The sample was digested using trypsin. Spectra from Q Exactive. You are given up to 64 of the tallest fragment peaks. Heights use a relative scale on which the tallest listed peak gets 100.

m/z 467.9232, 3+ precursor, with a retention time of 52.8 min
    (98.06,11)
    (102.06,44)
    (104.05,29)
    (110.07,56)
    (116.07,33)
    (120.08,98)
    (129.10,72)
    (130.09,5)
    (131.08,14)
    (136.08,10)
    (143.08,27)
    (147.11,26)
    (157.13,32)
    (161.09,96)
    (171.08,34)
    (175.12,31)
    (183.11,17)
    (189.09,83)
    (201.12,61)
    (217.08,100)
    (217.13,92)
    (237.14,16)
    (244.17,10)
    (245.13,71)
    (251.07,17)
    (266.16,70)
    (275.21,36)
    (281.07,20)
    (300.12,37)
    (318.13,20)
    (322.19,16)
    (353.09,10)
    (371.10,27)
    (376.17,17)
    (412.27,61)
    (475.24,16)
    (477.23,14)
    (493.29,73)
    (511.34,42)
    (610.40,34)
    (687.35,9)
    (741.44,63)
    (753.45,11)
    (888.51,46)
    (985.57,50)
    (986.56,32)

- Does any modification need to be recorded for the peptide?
  No reportable modification.

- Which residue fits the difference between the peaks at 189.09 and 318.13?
  The spacing of 129.04 matches glutamate (E), whose residue mass is 129.04.

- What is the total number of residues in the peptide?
  12 amino acid residues.

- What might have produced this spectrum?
  1) TSEVPFMVVHKK - 99%

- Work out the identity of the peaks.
  102.06 -> immonium E | 104.05 -> immonium M | 110.07 -> immonium H | 120.08 -> immonium F | 129.10 -> y_1-H2O+ | 130.09 -> y_1-NH3+ | 147.11 -> y_1+ | 161.09 -> a_2+ | 171.08 -> b_2-H2O+ | 189.09 -> b_2+ | 217.08 -> int(SE) | 217.13 -> int(PF-CO) | 237.14 -> int(VH) | 245.13 -> int(PF) | 266.16 -> int(HK) | 275.21 -> y_2+ | 300.12 -> b_3-H2O+ | 318.13 -> b_3+ | 376.17 -> int(PFM) | 412.27 -> y_3+ | 475.24 -> int(VPFM) | 493.29 -> y_8++ | 511.34 -> y_4+ | 610.40 -> y_5+ | 741.44 -> y_6+ | 888.51 -> y_7+ | 985.57 -> y_8+

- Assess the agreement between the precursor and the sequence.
  The theoretical value, m/z 467.9235, yields a relative error of -0.6 ppm.

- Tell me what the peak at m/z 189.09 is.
  mz=189.09; ion=b_2+; description=the first 2 residues (TS), charge 1+

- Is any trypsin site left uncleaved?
  Number missed: 1, directly after K11.

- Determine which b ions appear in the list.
  b2 and b3.